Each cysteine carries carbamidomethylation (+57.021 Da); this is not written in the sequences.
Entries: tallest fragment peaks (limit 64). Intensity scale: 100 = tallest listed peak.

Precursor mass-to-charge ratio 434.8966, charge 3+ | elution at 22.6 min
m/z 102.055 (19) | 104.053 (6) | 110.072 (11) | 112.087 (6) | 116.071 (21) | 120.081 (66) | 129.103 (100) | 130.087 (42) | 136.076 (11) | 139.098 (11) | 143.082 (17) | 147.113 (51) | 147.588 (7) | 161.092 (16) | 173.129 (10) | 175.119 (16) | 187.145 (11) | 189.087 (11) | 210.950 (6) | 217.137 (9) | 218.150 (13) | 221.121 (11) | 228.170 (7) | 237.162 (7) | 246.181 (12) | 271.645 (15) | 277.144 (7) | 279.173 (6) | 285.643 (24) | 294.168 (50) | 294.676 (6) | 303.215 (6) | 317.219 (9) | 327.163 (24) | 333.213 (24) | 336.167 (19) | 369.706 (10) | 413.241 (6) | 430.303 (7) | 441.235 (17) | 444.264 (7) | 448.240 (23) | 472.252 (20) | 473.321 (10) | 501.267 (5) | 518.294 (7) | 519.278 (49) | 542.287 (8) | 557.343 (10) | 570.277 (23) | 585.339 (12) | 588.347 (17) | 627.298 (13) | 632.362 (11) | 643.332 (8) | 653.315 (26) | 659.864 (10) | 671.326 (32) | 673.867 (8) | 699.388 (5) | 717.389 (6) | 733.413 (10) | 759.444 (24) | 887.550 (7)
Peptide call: RHFETIAN[Deamidated]SVK 0.99
Modified residues: deamidation on N8
Calculated monoisotopic mass: 1301.6728 Da
Mass error: -3.7 ppm
Protein: 4-hydroxy-tetrahydrodipicolinate synthase (dapA3, Q17ZX0)
Species: Clostridioides difficile
Measured neutral mass: 1301.668 Da
Order not fixed by the main ion series: R1-H2
Annotated peaks:
102.055 E immonium
110.072 H immonium
112.087 R-NH3 immonium
120.081 F immonium
129.103 y1-H2O+
130.087 y1-NH3+
147.113 y1+
147.588 b2++
221.121 b3++
228.170 y2-H2O+
246.181 y2+
277.144 b2-NH3+
285.643 b4++
294.168 b2+
327.163 b5-H2O++
333.213 y3+
336.167 b5++
413.241 a3+
441.235 b3+
448.240 y4+
501.267 y5-H2O+
519.278 y5+
542.287 a4+
570.277 b4+
632.362 y6+
643.332 a5+
653.315 b5-H2O+
671.326 b5+
733.413 y7+

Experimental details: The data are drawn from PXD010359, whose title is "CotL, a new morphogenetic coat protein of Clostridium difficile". Sample organism: Clostridioides difficile 630. Sample details: strain: 630; material: spores; extract: total spore proteins, urea 8 M. Digestion: trypsin. Acquisition details: instrument Q Exactive HF, fragmentation HCD.